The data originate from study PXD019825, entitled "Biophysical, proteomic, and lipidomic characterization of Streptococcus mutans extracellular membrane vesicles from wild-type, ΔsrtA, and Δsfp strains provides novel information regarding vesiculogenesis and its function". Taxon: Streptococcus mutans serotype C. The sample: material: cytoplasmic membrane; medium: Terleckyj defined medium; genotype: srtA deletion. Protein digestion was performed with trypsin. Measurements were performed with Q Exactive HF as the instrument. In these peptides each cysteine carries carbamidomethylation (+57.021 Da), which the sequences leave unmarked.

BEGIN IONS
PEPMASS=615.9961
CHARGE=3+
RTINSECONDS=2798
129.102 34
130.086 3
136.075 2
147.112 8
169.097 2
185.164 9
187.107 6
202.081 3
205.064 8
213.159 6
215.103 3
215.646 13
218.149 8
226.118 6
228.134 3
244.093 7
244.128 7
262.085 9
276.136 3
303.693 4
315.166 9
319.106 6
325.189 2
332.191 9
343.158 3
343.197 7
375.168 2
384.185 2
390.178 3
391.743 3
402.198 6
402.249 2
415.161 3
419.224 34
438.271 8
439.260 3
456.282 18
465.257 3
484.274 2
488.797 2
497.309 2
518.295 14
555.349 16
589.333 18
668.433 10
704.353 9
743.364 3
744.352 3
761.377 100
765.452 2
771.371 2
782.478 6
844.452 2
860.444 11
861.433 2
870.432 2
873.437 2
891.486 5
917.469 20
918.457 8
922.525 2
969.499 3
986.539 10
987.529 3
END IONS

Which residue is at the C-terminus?
That is lysine (K).

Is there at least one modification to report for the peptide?
Yes. Reportable: oxidation on M8.

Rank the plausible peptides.
VDKIVLNM[+15.9949]GVGDAVSNAK
Estimated confidence: 99%

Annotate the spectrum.
y1-H2O: 129.102
y1-NH3: 130.086
y1: 147.112
int IV-CO: 185.164
a2: 187.107
int SN: 202.081
int M[+15.9949]G: 205.064
int IV: 213.159
b2: 215.103
y2: 218.149
int LN: 228.134
int GDA: 244.093
int DK: 244.128
int NM[+15.9949]: 262.085
y3-NH3: 315.166
int NM[+15.9949]G: 319.106
b3-H2O: 325.189
y3: 332.191
int VGDA: 343.158
b3: 343.197
int LNM[+15.9949]: 375.168
b7^2: 391.743
y4-NH3: 402.198
y4: 419.224
b4-H2O: 438.271
b4-NH3: 439.260
b4: 456.282
b8^2: 465.257
y5: 518.295
b5: 555.349
y6: 589.333
b6: 668.433
y7: 704.353
y8-H2O: 743.364
y8-NH3: 744.352
y8: 761.377
b7-NH3: 765.452
b7: 782.478
y9: 860.444
y10: 917.469
b9-NH3: 969.499
b9: 986.539

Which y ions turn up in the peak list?
y1, y2, y3, y4, y5, y6, y7, y8, y9 and y10.

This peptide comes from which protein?
Large ribosomal subunit protein uL5 (rplE, Q8DS25), residues 32 to 49.